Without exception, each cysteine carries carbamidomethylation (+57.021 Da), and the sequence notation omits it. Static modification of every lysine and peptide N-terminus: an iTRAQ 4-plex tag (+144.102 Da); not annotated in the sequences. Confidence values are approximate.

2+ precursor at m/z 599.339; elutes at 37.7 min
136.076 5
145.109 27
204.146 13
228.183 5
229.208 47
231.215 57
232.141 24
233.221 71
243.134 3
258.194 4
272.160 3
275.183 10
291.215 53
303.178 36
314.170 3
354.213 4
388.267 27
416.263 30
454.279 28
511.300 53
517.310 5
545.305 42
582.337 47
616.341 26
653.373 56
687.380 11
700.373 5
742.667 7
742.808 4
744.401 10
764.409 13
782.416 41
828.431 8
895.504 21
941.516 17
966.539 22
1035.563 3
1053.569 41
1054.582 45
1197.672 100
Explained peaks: 291.215 [y(1) +K], 454.279 [y(2) +Y], 511.300 [y(3) +G], 582.337 [y(4) +A], 653.373 [y(5) +A], 782.416 [y(6) +E], 895.504 [y(7) +L], 966.539 [y(8) +A], 232.141 [b(1) +S], 303.178 [b(2) +A], 416.263 [b(3) +L], 545.305 [b(4) +E], 616.341 [b(5) +A], 687.380 [b(6) +A], 744.401 [b(7) +G], 764.409 [y(6)-H2O], 204.146 [a(1)], 275.183 [a(2)], 388.267 [a(3)], 517.310 [a(4)], 1197.672 [p], 243.134 [int LE], 314.170 [int ALE], 136.076 [imm(Y)], 145.109 [tag ion]
Shortlist:
  SALEAAGYK - 0.99
Calculated monoisotopic mass: 1196.6645 Da | Share of listed intensity explained: 69% | Source protein: Probable transcriptional regulatory protein NGO_1291 (NGO_1291, Q5F792) | Protein positions: 185-193 | Taxon: Neisseria gonorrhoeae | Precursor neutral mass: 1196.663 Da | Residues whose order the peaks leave open: none

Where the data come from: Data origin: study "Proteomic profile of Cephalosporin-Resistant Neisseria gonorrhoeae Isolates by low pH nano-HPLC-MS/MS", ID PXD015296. The material is from Neisseria gonorrhoeae. Sample conditions: material: cells; medium: GC agar; time: 20 h growth; extract: whole-cell lysate, tryptic peptides; itraq channels: reference strain ATCC 49226 (114) and three cephalosporin-resistant clinical isolates (115, 116, 117). The protease used was trypsin. Note that the instrument was Q Exactive.